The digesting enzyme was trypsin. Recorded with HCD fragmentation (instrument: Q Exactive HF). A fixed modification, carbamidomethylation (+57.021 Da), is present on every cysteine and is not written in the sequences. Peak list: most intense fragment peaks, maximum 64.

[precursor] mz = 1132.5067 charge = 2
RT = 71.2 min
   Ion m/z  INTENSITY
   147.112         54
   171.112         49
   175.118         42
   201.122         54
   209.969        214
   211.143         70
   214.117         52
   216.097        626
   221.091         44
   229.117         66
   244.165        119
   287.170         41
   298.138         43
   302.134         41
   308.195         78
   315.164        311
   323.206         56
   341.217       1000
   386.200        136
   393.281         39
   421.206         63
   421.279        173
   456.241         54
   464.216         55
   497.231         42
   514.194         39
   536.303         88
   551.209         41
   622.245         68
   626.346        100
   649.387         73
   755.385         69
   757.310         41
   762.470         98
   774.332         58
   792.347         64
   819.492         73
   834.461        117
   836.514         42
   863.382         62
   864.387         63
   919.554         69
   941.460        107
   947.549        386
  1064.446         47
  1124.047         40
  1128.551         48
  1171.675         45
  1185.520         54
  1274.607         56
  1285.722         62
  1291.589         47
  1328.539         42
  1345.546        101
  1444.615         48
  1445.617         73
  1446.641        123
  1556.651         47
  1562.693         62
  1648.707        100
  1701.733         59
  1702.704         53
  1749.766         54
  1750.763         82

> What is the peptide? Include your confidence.
1) TNVAETSDGDFWWEGLDPPK (99%)

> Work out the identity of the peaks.
mz,ion
147.112,y1
244.165,y2
341.217,y3
456.241,y4
626.346,y6
755.385,y7
941.460,y8
1274.607,y10
1446.641,y12
1648.707,y14
1749.766,y15
216.097,b2
315.164,b3
386.200,b4
323.206,y3-18
298.138,b3-17
497.231,b5-18
287.170,a3
171.112,internal-VA
201.122,internal-LD-28
214.117,internal-NV
229.117,internal-LD
302.134,internal-AET
1750.763,y15 isotope

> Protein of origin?
phosphoenolpyruvate carboxykinase (GTP) (LOC116303070, A0A6P8IMW7, Actinia tenebrosa), residues 381 to 400.